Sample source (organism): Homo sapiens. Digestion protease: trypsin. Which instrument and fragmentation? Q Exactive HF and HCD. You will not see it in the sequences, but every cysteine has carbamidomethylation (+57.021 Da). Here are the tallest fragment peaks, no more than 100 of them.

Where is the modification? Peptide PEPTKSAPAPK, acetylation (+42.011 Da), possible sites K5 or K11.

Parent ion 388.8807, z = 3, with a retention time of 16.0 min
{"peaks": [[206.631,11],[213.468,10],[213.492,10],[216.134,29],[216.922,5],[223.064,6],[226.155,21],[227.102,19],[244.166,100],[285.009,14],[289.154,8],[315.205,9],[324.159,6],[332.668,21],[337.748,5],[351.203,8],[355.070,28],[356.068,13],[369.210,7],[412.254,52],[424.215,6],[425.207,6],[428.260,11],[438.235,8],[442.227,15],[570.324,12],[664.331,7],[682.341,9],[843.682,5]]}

The assignment to K5 agrees with y2 at 244.166, y4 at 412.254 and y6 at 570.324, while the assignment to K11 does not. K5 is the modified position, so the peptide reads PEPTK(ac)SAPAPK.

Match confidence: 99%
Peak annotations: 244.166 is y2 +PK, 315.205 is y3 +A, 412.254 is y4 +P, 206.631 is y4^2, 570.324 is y6 +SA, 227.102 is b2 +PE, 324.159 is b3 +P, 425.207 is b4 +T, 682.341 is b6 +K(ac)S, 226.155 is y2-18, 289.154 is b5-18^2, 664.331 is b6-18, 332.668 is b6-18^2